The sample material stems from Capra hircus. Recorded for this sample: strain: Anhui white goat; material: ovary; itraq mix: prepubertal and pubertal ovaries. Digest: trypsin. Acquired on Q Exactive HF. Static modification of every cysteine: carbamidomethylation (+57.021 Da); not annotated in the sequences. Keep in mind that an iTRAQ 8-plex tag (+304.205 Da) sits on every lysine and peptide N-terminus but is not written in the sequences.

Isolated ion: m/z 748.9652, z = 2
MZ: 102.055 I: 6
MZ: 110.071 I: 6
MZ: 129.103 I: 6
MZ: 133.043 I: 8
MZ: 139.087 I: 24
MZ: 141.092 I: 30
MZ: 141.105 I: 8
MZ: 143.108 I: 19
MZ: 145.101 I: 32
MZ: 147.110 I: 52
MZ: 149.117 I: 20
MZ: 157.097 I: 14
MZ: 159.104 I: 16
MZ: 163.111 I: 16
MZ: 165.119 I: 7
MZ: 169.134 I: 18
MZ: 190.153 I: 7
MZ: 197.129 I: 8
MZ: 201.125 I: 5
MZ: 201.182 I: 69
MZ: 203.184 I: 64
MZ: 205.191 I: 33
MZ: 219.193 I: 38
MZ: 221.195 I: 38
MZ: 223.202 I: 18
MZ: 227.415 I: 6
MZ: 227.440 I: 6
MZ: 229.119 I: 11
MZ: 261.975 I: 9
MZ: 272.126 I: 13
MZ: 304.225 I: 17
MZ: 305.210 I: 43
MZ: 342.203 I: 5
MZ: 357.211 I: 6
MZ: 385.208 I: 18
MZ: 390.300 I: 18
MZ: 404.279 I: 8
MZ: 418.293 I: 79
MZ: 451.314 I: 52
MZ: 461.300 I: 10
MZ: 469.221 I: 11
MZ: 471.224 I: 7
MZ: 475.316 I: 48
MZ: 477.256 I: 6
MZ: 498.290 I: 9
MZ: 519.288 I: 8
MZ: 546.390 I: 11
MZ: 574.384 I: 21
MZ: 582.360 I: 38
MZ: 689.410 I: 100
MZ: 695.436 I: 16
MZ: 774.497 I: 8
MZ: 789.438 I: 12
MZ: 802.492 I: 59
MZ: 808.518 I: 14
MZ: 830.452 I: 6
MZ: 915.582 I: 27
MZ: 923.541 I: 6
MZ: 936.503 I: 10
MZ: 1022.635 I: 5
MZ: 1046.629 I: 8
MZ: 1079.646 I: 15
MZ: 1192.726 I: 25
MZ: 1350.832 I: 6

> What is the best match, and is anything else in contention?
1) IGVDLIMK, probability 99%

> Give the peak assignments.
689.410 = b(4), 418.293 = b(1), 802.492 = b(5), 451.314 = y(1), 475.316 = b(2), 305.210 = tag ion, 582.360 = y(2), 915.582 = b(6), 574.384 = b(3), 385.208 = int(GVDL), 390.300 = a(1), 695.436 = y(3), 1079.646 = y(7), 808.518 = y(4), 546.390 = a(3), 774.497 = a(5), 1046.629 = b(7), 923.541 = y(5), 1022.635 = y(6), 342.203 = int(DLI)